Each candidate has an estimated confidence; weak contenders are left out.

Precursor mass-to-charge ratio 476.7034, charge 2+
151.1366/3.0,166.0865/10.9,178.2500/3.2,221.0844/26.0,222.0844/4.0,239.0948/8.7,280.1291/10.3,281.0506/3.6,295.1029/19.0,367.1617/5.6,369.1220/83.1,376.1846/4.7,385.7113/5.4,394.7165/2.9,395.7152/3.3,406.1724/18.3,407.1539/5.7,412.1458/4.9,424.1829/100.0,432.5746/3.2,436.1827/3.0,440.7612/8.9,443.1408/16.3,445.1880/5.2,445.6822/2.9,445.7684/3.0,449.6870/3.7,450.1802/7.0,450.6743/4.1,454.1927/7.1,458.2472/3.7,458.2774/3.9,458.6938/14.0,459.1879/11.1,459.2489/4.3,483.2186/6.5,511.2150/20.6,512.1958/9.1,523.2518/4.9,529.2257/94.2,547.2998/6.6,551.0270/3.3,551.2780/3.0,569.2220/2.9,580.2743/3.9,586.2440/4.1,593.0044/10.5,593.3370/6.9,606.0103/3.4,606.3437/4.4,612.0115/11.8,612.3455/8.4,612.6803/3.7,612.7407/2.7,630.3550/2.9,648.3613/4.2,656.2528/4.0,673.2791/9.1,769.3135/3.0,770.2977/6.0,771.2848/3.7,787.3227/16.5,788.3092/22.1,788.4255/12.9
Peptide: EENGVGSNF
Estimated confidence: confident
PTMs: none; Calculated monoisotopic mass: 951.3934 Da; Error: -1.2 ppm; Bond coverage: 6 of 8; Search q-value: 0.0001; From protein: Dedicator of cytokinesis protein 8 (DOCK8, Q8NF50); Protein positions: 453-461; Taxon: Homo sapiens; Neutral mass: 951.392 Da; Residues the ladder does not order: E1-N3
Peak annotations:
y1	166.0865
y2	280.1291
y3	367.1617
y4-H2O	406.1724
y4-NH3	407.1539
b4-H2O	412.1458
y4	424.1829
b5-H2O	511.2150
b5-NH3	512.1958
y5	523.2518
b5	529.2257
b6-NH3	569.2220
y6	580.2743
b6	586.2440
b7-NH3	656.2528
b7	673.2791
b8-H2O	769.3135
b8-NH3	770.2977
b8	787.3227

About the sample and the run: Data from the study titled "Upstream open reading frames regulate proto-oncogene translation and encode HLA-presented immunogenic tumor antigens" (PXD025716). Sample: Homo sapiens. There was no protease digestion in this experiment. The fragmentation method was CID.